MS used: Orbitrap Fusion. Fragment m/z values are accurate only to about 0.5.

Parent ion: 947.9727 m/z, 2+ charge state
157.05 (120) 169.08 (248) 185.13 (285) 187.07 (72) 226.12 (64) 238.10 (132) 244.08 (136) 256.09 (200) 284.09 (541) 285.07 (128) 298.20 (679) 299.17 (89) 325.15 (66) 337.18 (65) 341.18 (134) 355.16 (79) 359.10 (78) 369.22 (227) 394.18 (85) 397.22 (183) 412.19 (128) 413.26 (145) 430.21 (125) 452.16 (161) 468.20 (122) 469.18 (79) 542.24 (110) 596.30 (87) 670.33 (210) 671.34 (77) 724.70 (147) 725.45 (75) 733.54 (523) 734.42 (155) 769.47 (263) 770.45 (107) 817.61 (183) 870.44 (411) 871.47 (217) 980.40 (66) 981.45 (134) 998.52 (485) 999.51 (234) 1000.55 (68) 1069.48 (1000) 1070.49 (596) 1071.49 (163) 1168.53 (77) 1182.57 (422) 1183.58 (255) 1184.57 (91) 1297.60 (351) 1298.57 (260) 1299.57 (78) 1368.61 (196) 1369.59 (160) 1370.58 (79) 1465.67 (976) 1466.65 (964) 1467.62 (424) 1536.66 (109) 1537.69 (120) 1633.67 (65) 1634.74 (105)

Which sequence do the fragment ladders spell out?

Charge 2+ and m/z 947.9727 put the neutral mass of the precursor at 1893.931 Da.

y series | from C-terminus | start H2O + H+ (19.018):
y? 185.13: +166.11 = a gap that this step does not resolve
y? 298.20: +113.07 = L/I
y? 413.26: +115.06 = D
y? 542.24: +128.98 = E
y? 670.33: +128.09 = K/Q
y? 769.47: +99.14 = V
y? 870.44: +100.97 = T
y? 998.52: +128.08 = K/Q
y? 1069.48: +70.96 = A
y? 1182.57: +113.09 = L/I
y? 1297.60: +115.03 = D
y? 1368.61: +71.01 = A
y? 1465.67: +97.06 = P
y? 1536.66: +70.99 = A
Subtract the last y ion from the whole peptide (MH+): 358.28 = a gap that this step does not resolve

From the N-terminus, the b series, with one proton (1.007) as its origin:
b? 359.10: +358.09 = a gap that this step does not resolve
b? 430.21: +71.11 = A

These singly charged ions give only part of the sequence: [358.09]APADLA(K/Q)TV(K/Q)EDL[166.11]. L = Leu or Ile.

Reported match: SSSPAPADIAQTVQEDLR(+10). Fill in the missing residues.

358.09: SSSP, 358.149 by calculation
166.11: R(+10), 166.109 by calculation
Peptide mass: 1893.931 Da (calculated).

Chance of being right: 99%
Labelled peaks:
m/z 157.05: b2-H2O
m/z 185.13: y1
m/z 244.08: b3-H2O
m/z 298.20: y2
m/z 341.18: b4-H2O
m/z 359.10: b4
m/z 412.19: b5-H2O
m/z 413.26: y3
m/z 430.21: b5
m/z 542.24: y4
m/z 670.33: y5
m/z 671.34: y5 13C
m/z 733.54: y13^2
m/z 769.47: y6
m/z 770.45: y6 13C
m/z 817.61: y15^2
m/z 870.44: y7
m/z 871.47: y7 13C
m/z 980.40: y8-H2O
m/z 981.45: y8-NH3
m/z 998.52: y8
m/z 999.51: y8 13C
m/z 1069.48: y9
m/z 1070.49: y9 13C
m/z 1182.57: y10
m/z 1183.58: y10 13C
m/z 1297.60: y11
m/z 1298.57: y11 13C
m/z 1368.61: y12
m/z 1369.59: y12 13C
m/z 1465.67: y13
m/z 1466.65: y13 13C
m/z 1536.66: y14
m/z 1537.69: y14 13C